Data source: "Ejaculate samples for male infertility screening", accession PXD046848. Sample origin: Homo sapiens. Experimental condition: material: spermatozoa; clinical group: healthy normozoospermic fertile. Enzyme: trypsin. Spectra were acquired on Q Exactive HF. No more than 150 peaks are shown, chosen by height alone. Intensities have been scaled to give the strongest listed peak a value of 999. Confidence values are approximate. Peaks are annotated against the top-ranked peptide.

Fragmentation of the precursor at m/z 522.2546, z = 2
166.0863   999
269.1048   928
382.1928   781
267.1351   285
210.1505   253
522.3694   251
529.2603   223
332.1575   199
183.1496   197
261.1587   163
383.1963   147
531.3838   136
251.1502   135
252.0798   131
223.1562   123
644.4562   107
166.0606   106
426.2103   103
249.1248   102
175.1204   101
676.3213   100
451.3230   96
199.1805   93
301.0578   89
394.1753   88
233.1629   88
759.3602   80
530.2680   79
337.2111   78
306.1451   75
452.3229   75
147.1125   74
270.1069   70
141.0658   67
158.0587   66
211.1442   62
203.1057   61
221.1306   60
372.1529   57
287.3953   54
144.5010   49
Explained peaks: y1 +F at 166.09; y2 +T at 267.14; b2 +MH at 269.10; b3 +I at 382.19; b4 +F at 529.26; b5 +F at 676.32; y2-H2O at 249.12; b6-H2O at 759.36; internal HI-CO at 223.16; internal IF-CO at 233.16; internal HI at 251.15; internal IF at 261.16; b2 isotope at 270.11; b3 isotope at 383.20; b4 isotope at 530.27
Best match: MHIFFTTF (confidence 0.99)
Modified residues: none
Protein's organism: Homo sapiens
Observed mass: 1042.495 Da
Order taken from the database: M1-H2